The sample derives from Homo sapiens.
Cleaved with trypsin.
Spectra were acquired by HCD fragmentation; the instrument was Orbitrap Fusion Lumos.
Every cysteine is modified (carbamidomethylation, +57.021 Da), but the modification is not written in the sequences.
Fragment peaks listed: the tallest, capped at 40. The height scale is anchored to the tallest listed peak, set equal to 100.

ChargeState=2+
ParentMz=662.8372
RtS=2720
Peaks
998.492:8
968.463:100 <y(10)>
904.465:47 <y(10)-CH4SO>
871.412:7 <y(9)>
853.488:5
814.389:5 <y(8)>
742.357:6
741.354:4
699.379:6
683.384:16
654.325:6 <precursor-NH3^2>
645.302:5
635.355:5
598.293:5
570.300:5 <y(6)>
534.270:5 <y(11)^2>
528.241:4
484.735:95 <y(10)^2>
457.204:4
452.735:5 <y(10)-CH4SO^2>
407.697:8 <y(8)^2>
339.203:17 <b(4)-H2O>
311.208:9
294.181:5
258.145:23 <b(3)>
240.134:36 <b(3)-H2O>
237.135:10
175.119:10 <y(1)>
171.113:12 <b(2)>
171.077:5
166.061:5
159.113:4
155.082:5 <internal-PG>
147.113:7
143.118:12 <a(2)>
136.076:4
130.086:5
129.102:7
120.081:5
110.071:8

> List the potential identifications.
GISVPGPM(ox)GPSGPR
Assignment confidence: 85%
Also possible: GISVPGP(ox)MGPSGPR (confidence 10%)
The fragments leave the site open.

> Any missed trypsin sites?
Count: 0.

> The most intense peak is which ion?
m/z 968.463 is assigned as y(10), that is, the last 10 residues (PGPMGPSGPR), charge 1+.

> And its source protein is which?
Collagen alpha-1(I) chain (COL1A1, P02452), residues 174 to 187.

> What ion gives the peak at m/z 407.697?
mz=407.697; ion=y(8)^2; description=the last 8 residues (PMGPSGPR), charge 2+